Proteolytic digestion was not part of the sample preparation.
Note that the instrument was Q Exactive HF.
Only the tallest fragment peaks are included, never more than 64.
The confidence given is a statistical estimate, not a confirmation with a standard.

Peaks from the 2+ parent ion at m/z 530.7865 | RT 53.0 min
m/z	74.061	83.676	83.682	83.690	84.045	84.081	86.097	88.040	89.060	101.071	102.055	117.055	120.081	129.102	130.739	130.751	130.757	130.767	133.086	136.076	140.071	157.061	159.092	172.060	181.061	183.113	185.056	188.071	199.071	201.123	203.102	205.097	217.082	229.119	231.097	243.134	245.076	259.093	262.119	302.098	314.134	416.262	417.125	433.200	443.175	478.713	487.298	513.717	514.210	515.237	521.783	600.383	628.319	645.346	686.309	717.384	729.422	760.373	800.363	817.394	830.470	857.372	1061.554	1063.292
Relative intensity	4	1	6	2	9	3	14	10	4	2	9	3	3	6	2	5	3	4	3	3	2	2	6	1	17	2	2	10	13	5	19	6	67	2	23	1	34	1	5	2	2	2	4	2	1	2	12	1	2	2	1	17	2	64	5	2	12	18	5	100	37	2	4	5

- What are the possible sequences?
  TETELAQRL
Match confidence: 99%
Runners-up: none in contention

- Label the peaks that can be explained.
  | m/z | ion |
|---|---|
| 74.061 | a1 |
| 84.045 | Imm-E-H2O |
| 86.097 | Imm-L/I |
| 101.071 | Imm-Q |
| 102.055 | Imm-E |
| 203.102 | a2 |
| 231.097 | b2 |
| 314.134 | b3-H2O |
| 416.262 | y3 |
| 443.175 | b4-H2O |
| 487.298 | y4 |
| 521.783 | p-H2O^2 |
| 600.383 | y5 |
| 729.422 | y6 |
| 830.470 | y7 |
Another precursor seems to contribute: DEGDLRNGW/2 at m/z 531.24, with y1 205.097, b2 245.076, y2 262.119, b3 302.098, b4 417.125, y5 645.346, b6 686.309, y6 760.373, y7 817.394, b8 857.372